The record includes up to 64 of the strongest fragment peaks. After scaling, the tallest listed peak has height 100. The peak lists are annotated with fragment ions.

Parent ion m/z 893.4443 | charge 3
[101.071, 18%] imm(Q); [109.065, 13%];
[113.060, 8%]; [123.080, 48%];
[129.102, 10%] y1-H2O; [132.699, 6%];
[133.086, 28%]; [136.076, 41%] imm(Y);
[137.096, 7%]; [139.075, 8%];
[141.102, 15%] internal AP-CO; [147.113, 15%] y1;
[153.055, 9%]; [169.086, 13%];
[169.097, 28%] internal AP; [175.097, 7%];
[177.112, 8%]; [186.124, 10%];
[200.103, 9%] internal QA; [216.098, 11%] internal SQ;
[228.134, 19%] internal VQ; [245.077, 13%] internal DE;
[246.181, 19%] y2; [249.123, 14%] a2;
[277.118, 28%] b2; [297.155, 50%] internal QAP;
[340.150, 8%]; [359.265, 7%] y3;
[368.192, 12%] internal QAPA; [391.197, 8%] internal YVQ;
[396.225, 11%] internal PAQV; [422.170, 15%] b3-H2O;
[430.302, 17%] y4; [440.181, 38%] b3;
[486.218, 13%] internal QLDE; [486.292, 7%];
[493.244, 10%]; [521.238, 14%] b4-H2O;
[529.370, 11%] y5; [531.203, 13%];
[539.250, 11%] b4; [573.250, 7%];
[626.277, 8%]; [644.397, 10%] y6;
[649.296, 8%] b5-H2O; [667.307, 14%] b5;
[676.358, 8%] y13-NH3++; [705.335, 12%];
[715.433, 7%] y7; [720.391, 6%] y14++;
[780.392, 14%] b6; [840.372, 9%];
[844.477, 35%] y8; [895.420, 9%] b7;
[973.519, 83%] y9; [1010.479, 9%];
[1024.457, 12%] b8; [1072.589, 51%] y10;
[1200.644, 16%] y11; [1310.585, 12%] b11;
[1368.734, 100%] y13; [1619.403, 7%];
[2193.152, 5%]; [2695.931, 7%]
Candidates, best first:
* EFYVQLDESQAPAQVEEADVAIVK [0.99]
Mods: none | Chemical formula: C119H184N28O42 | Monoisotopic mass: 2677.3123 Da | Error: -0.5 ppm | Bond coverage: 20 of 23 | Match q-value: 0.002 | Protein's organism: Synechocystis sp. | Precursor neutral mass: 2677.311 Da | Residues whose order the peaks leave open: E1-F2, S9-Q10, P12-A13

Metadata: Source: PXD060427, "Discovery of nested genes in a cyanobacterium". organism=Synechocystis sp. PCC 6803. The study combined ribosome profiling and deep proteomics to identify nested genes in the cyanobacterium Synechocystis sp. PCC 6803. FLAG-tagged proteins, including nested-gene products and their host-gene products, with sfGFP-FLAG as control, were expressed from a rhamnose-inducible plasmid and subjected to anti-FLAG co-immunoprecipitation in triplicate. High-density culture, rhamnose induction 24 h, bead lysis, DDM solubilisation, anti-FLAG M2 co-IP, FLAG peptide elution; Lys-C/trypsin digestion, StageTip cleanup; EASY-nLC 1200 C18 36 min gradient, Q Exactive HF DDA top7 HCD. Sample details: strain: PCC 6803 wild type; material: cells; genotype: wild type carrying rhamnose-inducible FLAG-tagged protein plasmid; medium: CD medium, high-density cultivation; time: 24 h after rhamnose induction; extract: anti-FLAG co-immunoprecipitation eluate. The peptides come from proteins digested with trypsin. Analysis was carried out on Q Exactive HF. The software merged each recognised isotope cluster into one peak at charge 1.